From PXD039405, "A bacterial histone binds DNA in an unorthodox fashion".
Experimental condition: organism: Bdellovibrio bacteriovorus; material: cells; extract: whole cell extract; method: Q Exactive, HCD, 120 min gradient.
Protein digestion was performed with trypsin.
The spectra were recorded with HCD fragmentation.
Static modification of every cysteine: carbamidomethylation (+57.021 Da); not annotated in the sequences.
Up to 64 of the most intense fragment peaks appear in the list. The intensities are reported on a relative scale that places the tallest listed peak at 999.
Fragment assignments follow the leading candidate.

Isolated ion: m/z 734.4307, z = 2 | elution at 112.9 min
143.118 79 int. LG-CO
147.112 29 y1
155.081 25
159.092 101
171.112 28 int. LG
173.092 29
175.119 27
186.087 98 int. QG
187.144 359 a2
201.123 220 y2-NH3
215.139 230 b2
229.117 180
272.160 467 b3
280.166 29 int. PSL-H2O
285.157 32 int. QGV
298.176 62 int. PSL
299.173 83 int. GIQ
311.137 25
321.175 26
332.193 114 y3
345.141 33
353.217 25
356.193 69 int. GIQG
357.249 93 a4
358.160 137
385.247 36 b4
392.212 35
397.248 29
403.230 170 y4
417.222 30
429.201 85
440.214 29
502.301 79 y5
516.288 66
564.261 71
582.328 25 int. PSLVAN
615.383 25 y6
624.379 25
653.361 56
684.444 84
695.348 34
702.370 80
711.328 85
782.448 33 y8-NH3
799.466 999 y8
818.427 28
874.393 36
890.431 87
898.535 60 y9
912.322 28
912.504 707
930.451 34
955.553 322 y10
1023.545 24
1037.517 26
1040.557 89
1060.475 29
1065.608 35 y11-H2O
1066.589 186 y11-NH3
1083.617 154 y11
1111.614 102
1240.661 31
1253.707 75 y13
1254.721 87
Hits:
1) TLGIQGVPSLVANAK 99%
Molecular formula: C65H114N18O20 | Theoretical neutral mass: 1466.8457 Da | Precursor error: +0.8 ppm | Matched intensity: 62% | Order not fixed by the main ion series: T1-L2, P8-S9, N13-A14
Looks chimeric with: DLEAQPLWVNQR [z=2] - y1 175.119, b2 229.117, b3 358.160, y3 417.222, y4 516.288, y5 702.370, y7 912.504, y8 1040.557